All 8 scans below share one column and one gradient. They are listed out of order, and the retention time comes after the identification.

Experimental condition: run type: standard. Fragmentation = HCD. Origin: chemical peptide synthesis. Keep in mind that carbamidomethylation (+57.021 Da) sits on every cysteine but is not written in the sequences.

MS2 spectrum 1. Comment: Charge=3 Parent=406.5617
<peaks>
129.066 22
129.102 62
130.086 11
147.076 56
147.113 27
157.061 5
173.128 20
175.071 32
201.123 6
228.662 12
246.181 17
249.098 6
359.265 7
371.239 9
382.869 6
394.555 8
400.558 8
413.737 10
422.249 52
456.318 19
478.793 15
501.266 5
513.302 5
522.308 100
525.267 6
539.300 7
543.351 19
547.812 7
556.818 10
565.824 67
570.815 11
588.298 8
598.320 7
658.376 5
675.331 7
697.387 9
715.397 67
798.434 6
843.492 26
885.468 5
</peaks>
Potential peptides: {"SSSLKGDSPLVK": 0.99}
Fragment ions: 147.113 is y1, 246.181 is y2, 359.265 is y3, 456.318 is y4, 228.662 is y4²⁺, 543.351 is y5, 658.376 is y6, 715.397 is y7, 843.492 is y8, 422.249 is y8²⁺, 478.793 is y9²⁺, 522.308 is y10²⁺, 565.824 is y11²⁺, 175.071 is b2, 675.331 is b7, 129.102 is y1-H2O, 130.086 is y1-NH3, 697.387 is y7-H2O, 413.737 is y8-NH3²⁺, 513.302 is y10-H2O²⁺, 556.818 is y11-H2O²⁺, 157.061 is b2-H2O, 147.076 is a2, 400.558 is precursor-H2O³⁺, 173.128 is internal-SL-CO, 201.123 is internal-SL
Retention time: 21.0 min

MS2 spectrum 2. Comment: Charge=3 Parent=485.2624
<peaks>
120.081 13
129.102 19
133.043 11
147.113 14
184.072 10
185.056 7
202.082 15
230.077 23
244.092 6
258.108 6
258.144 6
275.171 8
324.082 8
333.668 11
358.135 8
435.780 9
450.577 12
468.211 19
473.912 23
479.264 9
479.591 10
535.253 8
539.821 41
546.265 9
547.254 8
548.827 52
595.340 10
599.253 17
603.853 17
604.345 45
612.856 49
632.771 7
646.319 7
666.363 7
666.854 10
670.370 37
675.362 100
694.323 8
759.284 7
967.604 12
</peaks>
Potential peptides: {"NDQEPVNRIIQK": 0.99}
Fragment ions: 147.113 is y1, 275.171 is y2, 435.780 is y7²⁺, 967.604 is y8, 548.827 is y9²⁺, 612.856 is y10²⁺, 670.370 is y11²⁺, 230.077 is b2, 358.135 is b3, 129.102 is y1-H2O, 258.144 is y2-NH3, 539.821 is y9-H2O²⁺, 603.853 is y10-H2O²⁺, 604.345 is y10-NH3²⁺, 202.082 is a2, 479.264 is precursor-H2O³⁺, 479.591 is precursor-NH3³⁺, 244.092 is internal-DQ, 258.108 is internal-QE
Retention time: 23.5 min

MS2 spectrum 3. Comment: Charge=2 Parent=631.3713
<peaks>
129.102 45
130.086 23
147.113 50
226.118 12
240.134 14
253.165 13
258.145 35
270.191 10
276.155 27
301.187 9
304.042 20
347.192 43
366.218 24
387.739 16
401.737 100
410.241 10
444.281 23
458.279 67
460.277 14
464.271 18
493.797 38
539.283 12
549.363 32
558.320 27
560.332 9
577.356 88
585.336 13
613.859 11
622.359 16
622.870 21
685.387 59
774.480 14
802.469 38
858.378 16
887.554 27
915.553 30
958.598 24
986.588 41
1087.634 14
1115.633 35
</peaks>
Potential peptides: {"LRGHLPGALAEK": 0.99}
Fragment ions: 147.113 is y1, 276.155 is y2, 347.192 is y3, 460.277 is y4, 685.387 is y7, 270.191 is b2, 464.271 is b4, 577.356 is b5, 366.218 is b7²⁺, 802.469 is b8, 401.737 is b8²⁺, 915.553 is b9, 458.279 is b9²⁺, 986.588 is b10, 493.797 is b10²⁺, 1115.633 is b11, 558.320 is b11²⁺, 129.102 is y1-H2O, 130.086 is y1-NH3, 258.145 is y2-H2O, 253.165 is b2-NH3, 560.332 is b5-NH3, 549.363 is a5, 887.554 is a9, 958.598 is a10, 1087.634 is a11, 226.118 is internal-PGA, 410.241 is internal-PGALA, 539.283 is internal-PGALAE
Retention time: 21.2 min

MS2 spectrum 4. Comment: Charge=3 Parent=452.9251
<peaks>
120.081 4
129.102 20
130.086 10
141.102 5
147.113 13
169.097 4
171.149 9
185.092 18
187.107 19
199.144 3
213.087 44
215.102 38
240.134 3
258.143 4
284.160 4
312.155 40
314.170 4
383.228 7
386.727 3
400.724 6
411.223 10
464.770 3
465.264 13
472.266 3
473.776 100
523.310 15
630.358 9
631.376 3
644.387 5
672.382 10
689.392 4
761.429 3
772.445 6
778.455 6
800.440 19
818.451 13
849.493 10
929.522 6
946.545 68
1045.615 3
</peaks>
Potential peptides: {"PDVVPAFRSLQK": 0.99}
Fragment ions: 147.113 is y1, 778.455 is y6, 849.493 is y7, 946.545 is y8, 473.776 is y8²⁺, 1045.615 is y9, 523.310 is y9²⁺, 630.358 is y11²⁺, 213.087 is b2, 312.155 is b3, 411.223 is b4, 129.102 is y1-H2O, 130.086 is y1-NH3, 258.143 is y2-NH3, 761.429 is y6-NH3, 929.522 is y8-NH3, 464.770 is y8-H2O²⁺, 465.264 is y8-NH3²⁺, 185.092 is a2, 284.160 is a3, 383.228 is a4, 141.102 is internal-PA-CO, 169.097 is internal-PA, 171.149 is internal-VV-CO, 187.107 is internal-DV-CO, 199.144 is internal-VV, 215.102 is internal-DV, 314.170 is internal-DVV, 472.266 is internal-PAFR, 672.382 is internal-PAFRSL, 120.081 is imm. F
Retention time: 33.9 min

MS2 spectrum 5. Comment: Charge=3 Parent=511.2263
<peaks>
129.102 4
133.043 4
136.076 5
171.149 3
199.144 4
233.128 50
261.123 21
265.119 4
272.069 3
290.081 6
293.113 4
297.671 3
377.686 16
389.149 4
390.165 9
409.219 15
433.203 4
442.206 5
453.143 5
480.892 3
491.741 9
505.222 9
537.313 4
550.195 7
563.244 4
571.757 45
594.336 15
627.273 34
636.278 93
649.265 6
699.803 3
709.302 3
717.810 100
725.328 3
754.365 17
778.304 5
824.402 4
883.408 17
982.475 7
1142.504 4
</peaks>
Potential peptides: {"PYECVECGKSFR": 0.99}
Fragment ions: 409.219 is y3, 537.313 is y4, 594.336 is y5, 297.671 is y5²⁺, 754.365 is y6, 377.686 is y6²⁺, 883.408 is y7, 442.206 is y7²⁺, 982.475 is y8, 491.741 is y8²⁺, 1142.504 is y9, 571.757 is y9²⁺, 636.278 is y10²⁺, 717.810 is y11²⁺, 261.123 is b2, 390.165 is b3, 550.195 is b4, 649.265 is b5, 778.304 is b6, 433.203 is y7-H2O²⁺, 563.244 is y9-NH3²⁺, 627.273 is y10-H2O²⁺, 709.302 is y11-NH3²⁺, 233.128 is a2, 505.222 is precursor-H2O³⁺, 265.119 is internal-YE-CO, 272.069 is internal-EC-H2O, 290.081 is internal-EC, 293.113 is internal-YE, 389.149 is internal-ECV, 453.143 is internal-YEC, 133.043 is imm. C(cam), 136.076 is imm. Y
Retention time: 21.8 min

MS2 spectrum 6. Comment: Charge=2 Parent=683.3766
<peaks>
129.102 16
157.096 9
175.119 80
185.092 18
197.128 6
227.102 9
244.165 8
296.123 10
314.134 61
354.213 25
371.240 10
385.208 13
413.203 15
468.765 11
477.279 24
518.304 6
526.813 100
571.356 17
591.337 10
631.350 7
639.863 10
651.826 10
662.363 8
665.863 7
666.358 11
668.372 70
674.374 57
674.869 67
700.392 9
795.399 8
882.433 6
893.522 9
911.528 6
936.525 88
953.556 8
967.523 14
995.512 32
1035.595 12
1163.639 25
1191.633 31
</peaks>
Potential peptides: {"SPEVPRESLPVR": 0.99}
Fragment ions: 175.119 is y1, 371.240 is y3, 571.356 is y5, 700.392 is y6, 953.556 is y8, 477.279 is y8²⁺, 526.813 is y9²⁺, 591.337 is y10²⁺, 639.863 is y11²⁺, 185.092 is b2, 314.134 is b3, 413.203 is b4, 666.358 is b6, 795.399 is b7, 882.433 is b8, 995.512 is b9, 1191.633 is b11, 354.213 is y3-NH3, 936.525 is y8-NH3, 468.765 is y8-NH3²⁺, 1035.595 is y9-NH3, 518.304 is y9-NH3²⁺, 631.350 is y11-NH3²⁺, 296.123 is b3-H2O, 157.096 is a2, 385.208 is a4, 967.523 is a9, 1163.639 is a11, 674.374 is precursor-H2O²⁺, 674.869 is precursor-NH3²⁺, 197.128 is internal-VP, 227.102 is internal-PE
Retention time: 26.8 min

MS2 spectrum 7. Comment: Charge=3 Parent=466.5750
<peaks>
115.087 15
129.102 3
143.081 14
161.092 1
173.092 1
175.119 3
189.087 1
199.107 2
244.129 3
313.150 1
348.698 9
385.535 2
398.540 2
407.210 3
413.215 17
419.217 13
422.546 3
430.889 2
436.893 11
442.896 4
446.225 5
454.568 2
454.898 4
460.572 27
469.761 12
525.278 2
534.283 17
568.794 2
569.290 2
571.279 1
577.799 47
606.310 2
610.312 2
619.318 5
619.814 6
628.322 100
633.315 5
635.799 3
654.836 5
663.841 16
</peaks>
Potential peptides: {"AATSELEHRVER": 0.99}
Fragment ions: 175.119 is y1, 348.698 is y5²⁺, 413.215 is y6²⁺, 469.761 is y7²⁺, 534.283 is y8²⁺, 577.799 is y9²⁺, 385.535 is y9³⁺, 628.322 is y10²⁺, 419.217 is y10³⁺, 663.841 is y11²⁺, 442.896 is y11³⁺, 143.081 is b2, 244.129 is b3, 525.278 is y8-H2O²⁺, 568.794 is y9-H2O²⁺, 569.290 is y9-NH3²⁺, 619.318 is y10-H2O²⁺, 619.814 is y10-NH3²⁺, 654.836 is y11-H2O²⁺, 313.150 is b4-H2O, 115.087 is a2, 460.572 is precursor-H2O³⁺, 161.092 is internal-TS-CO, 173.092 is internal-AT, 189.087 is internal-TS
Retention time: 17.7 min

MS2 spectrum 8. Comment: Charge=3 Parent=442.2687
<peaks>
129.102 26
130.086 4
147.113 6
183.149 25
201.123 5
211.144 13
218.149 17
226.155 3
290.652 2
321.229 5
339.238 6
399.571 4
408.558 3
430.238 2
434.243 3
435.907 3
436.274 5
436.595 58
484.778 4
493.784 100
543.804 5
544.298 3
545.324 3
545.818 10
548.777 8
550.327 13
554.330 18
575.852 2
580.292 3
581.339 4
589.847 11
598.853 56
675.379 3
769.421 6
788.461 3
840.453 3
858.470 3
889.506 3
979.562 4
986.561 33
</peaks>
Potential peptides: {"KPIPTLARTEAK": 0.99}
Fragment ions: 147.113 is y1, 218.149 is y2, 675.379 is y6, 788.461 is y7, 889.506 is y8, 986.561 is y9, 493.784 is y9²⁺, 550.327 is y10²⁺, 598.853 is y11²⁺, 399.571 is y11³⁺, 226.155 is b2, 339.238 is b3, 554.330 is b10²⁺, 589.847 is b11²⁺, 129.102 is y1-H2O, 130.086 is y1-NH3, 201.123 is y2-NH3, 484.778 is y9-H2O²⁺, 321.229 is b3-H2O, 545.324 is b10-H2O²⁺, 545.818 is b10-NH3²⁺, 581.339 is b11-NH3²⁺, 436.595 is precursor-NH3³⁺, 183.149 is internal-PI-CO, 211.144 is internal-PI
Retention time: 18.2 min